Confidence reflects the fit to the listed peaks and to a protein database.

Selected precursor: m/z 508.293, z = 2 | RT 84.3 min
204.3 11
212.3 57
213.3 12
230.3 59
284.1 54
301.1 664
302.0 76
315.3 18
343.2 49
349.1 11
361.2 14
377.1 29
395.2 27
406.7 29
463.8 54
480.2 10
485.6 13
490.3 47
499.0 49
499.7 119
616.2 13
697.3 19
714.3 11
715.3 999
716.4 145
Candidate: (+229.16)-IWSVPNA
P(correct): 0.95
Elemental formula: C45[13C]4H75N10[15N]O12
Calculated mass: 1014.5701 Da
Cleavages seen: 2 of 6
Protein's organism: Homo sapiens
Specificity: one end was not made by the enzyme
Fragment matches: 301.1 (y3) | 343.2 (b1) | 715.3 (b4) | 284.1 (y3-NH3) | 716.4 (b4 iso1)

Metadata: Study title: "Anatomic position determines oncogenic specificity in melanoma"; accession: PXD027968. The sample originates from Homo sapiens. Recorded for this sample: strain: WM3918; material: melanoma cells; genotype: CRKL overexpression; extract: anti-V5 immunoprecipitation; multiplexed groups: V5-tagged CRKL bait (6 replicates) and untagged CRKL control (5 replicates). Proteolysis was carried out with trypsin. Fragmentation by CID; spectra measured on Orbitrap Fusion Lumos. MS2 resolution: low (0.5 m/z tolerance).